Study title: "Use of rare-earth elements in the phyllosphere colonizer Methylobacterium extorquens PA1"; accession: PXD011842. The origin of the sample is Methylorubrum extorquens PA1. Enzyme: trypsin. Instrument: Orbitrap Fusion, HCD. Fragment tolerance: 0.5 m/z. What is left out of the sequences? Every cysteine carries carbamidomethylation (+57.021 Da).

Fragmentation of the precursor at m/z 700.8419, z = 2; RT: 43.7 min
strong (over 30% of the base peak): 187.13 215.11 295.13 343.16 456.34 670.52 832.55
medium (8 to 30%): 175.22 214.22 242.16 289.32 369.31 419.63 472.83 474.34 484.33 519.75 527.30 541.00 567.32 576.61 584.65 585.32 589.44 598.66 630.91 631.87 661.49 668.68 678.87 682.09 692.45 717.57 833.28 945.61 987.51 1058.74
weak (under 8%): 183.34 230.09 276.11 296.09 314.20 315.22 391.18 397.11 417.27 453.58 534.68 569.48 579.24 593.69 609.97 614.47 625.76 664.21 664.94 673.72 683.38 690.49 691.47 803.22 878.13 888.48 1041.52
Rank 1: DVQLIDQDGQNR
Certainty: 99%
Elemental formula: C56H93N19O23; Calculated mass: 1399.6692 Da; Bonds covered: 10 of 11; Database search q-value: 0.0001; From protein: Translation initiation factor IF-3 (infC, B7KV98); Location: 20-31; Observed mass: 1399.669 Da; Residues whose order the peaks leave open: D1-V2
Ion assignments: 343.16 b3, 456.34 b4, 832.55 y7, 187.13 a2, 215.11 b2, 717.57 y6, 589.44 y5, 945.61 y8, 1058.74 y9, 474.34 y4, 175.22 y1, 289.32 y2, 417.27 y3, 569.48 b5, 1041.52 y9-NH3